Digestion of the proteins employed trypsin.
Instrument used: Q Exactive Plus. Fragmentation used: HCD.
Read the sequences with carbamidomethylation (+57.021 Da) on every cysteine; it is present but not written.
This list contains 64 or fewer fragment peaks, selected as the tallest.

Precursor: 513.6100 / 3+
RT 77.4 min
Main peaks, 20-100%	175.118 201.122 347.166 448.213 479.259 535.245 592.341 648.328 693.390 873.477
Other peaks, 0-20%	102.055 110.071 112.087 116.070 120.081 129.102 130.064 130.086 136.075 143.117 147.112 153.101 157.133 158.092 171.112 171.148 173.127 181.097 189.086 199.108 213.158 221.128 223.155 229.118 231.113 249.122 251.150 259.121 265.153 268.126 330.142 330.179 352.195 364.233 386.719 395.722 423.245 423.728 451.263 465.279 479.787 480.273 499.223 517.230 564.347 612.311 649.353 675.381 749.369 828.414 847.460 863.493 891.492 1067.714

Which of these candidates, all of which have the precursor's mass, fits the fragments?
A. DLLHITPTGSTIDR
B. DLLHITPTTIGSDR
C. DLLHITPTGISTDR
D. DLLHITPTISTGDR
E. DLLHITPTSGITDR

Option D.

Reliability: confident, 99%
Explained peaks: Imm-H at 110.071 | Imm-R-17 at 112.087 | y(1)-17 at 158.092 | int(TP-28) at 171.112 | y(1) at 175.118 | int(TP-18) at 181.097 | int(ST) at 189.086 | int(TP) at 199.108 | a(2) at 201.122 | int(LH-28) at 223.155 | b(2) at 229.118 | int(LH) at 251.150 | y(5)-18(2+) at 259.121 | y(5)(2+) at 268.126 | y(3)-17 at 330.142 | y(3) at 347.166 | int(HIT) at 352.195 | int(LLH) at 364.233 | b(7)-18(2+) at 386.719 | b(7)(2+) at 395.722 | y(4) at 448.213 | a(4) at 451.263 | int(LHIT) at 465.279 | b(4) at 479.259 | y(5)-18 at 517.230 | y(5) at 535.245 | a(5) at 564.347 | b(5) at 592.341 | y(6) at 648.328 | b(6)-18 at 675.381 | b(6) at 693.390 | y(7) at 749.369 | y(8)-18 at 828.414 | a(8) at 863.493 | b(8)-18 at 873.477 | b(8) at 891.492